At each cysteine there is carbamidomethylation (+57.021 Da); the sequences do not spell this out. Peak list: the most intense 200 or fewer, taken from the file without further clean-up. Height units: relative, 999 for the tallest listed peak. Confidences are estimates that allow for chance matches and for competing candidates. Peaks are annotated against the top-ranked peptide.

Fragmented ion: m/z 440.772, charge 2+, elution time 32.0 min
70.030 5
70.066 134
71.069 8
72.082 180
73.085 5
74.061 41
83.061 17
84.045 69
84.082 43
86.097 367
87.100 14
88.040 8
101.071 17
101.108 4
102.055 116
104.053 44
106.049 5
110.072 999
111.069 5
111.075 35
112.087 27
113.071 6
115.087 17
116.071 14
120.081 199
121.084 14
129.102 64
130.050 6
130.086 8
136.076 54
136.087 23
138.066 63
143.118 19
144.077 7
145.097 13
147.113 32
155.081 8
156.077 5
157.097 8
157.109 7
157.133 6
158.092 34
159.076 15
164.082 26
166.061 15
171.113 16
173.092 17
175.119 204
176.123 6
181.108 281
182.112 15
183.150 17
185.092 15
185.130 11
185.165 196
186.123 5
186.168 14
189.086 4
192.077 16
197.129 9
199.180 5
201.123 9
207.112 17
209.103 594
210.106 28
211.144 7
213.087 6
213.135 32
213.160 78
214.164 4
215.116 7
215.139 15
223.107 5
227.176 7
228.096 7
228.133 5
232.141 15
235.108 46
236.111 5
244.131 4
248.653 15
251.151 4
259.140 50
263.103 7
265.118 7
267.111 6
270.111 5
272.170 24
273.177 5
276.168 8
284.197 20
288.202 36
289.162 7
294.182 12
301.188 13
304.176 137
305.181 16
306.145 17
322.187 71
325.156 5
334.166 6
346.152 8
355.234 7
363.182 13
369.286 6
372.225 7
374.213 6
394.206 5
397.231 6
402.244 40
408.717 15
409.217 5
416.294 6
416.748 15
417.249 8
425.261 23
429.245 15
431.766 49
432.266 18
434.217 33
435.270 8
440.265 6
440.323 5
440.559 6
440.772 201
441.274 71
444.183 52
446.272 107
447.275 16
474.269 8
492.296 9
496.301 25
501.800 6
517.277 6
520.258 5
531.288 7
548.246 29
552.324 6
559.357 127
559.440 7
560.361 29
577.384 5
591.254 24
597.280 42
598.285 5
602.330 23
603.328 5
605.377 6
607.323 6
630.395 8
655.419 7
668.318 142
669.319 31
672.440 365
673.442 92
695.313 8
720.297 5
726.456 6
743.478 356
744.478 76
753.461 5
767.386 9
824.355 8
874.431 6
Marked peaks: 175.119 is y1, 276.168 is y2, 446.272 is y4, 559.357 is y5, 672.440 is y6, 743.478 is y7, 209.103 is b2, 322.187 is b3, 435.270 is b4, 492.296 is b5, 605.377 is b6, 157.109 is y1-H2O, 158.092 is y1-NH3, 259.140 is y2-NH3, 372.225 is y3-NH3, 429.245 is y4-NH3, 655.419 is y6-NH3, 726.456 is y7-NH3, 304.176 is b3-H2O, 181.108 is a2, 577.384 is a6, 431.766 is precursor-H2O^2, 440.772 is precursor^2, 143.118 is LG-CO internal, 157.133 is AL-CO internal, 171.113 is LG internal, 185.130 is AL internal, 197.129 is LT-H2O internal, 199.180 is LL-CO internal, 215.139 is LT internal, 227.176 is LL internal, 284.197 is LLG internal, 355.234 is ALLG internal, 74.061 is immonium T, 86.097 is immonium L/I, 110.072 is immonium H, 112.087 is immonium R-NH3, 87.100 is immonium L/I M+1, 111.075 is immonium H M+1, 176.123 is y1 M+1, 182.112 is a2 M+1, 210.106 is b2 M+1, 305.181 is b3-H2O M+1, 432.266 is precursor-H2O^2 M+1, 441.274 is precursor^2 M+1, 447.275 is y4 M+1, 560.361 is y5 M+1, 673.442 is y6 M+1, 744.478 is y7 M+1
Best match: HALLGLTR, secure, 99%
Modified residues: none | Formula: C39H69N13O10 | Calculated monoisotopic mass: 879.5290 Da | Intensity explained: 64% | Cleavages seen: 7 of 7 | Protein match: NAD-dependent epimerase/dehydratase family protein (MXAN_1416, Q1DCF0) | Protein positions: 155-162 | Observed mass: 879.529 Da
Likely interfering peptide: FRDEFEAHIR [z=3] - 288.202 is y2, 425.261 is y3, 496.301 is y4, 548.246 is b4, 695.313 is b5, 824.355 is b6

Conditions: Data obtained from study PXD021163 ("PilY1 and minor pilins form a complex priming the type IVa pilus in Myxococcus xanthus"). The sample comes from Myxococcus xanthus DK 1622. The sample: strain: DK1622 derivative. The protease used was trypsin. Tandem mass spectra were obtained on Q Exactive.